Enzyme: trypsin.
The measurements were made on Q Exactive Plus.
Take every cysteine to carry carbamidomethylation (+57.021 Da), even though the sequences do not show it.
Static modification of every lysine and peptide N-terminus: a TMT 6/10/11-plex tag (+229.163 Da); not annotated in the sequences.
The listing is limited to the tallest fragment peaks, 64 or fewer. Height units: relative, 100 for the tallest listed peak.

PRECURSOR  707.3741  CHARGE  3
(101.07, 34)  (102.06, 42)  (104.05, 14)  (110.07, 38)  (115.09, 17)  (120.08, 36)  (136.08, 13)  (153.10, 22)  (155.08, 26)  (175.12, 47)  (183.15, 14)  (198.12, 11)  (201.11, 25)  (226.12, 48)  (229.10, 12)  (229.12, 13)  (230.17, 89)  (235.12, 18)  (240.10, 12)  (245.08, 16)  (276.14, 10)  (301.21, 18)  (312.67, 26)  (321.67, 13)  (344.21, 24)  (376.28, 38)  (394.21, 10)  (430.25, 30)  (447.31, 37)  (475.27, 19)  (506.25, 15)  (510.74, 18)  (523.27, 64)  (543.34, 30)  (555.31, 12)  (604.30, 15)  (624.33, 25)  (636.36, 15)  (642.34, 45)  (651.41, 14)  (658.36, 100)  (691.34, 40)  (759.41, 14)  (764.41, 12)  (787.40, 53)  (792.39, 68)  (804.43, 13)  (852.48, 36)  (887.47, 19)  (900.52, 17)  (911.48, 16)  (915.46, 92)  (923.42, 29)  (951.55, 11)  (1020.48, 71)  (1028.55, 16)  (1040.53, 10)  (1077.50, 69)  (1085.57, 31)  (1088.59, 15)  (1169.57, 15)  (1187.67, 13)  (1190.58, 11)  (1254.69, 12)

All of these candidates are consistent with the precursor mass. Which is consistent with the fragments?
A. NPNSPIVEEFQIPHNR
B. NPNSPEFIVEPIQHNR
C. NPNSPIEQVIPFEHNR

Option A: NPNSPIVEEFQIPHNR. Count of matched b and y ions: 12 for A, 5 for B and 5 for C.

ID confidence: confident, 99%
Peak labels:
m/z 101.07: imm Q
m/z 102.06: imm E
m/z 110.07: imm H
m/z 120.08: imm F
m/z 175.12: y1
m/z 230.17: whole tag
m/z 344.21: b1
m/z 506.25: y4-NH3
m/z 523.27: y4
m/z 555.31: b3
m/z 624.33: b4-H2O
m/z 636.36: y5
m/z 642.34: b4
m/z 764.41: y6
m/z 852.48: b6
m/z 911.48: y7
m/z 951.55: b7
m/z 1040.53: y8
m/z 1169.57: y9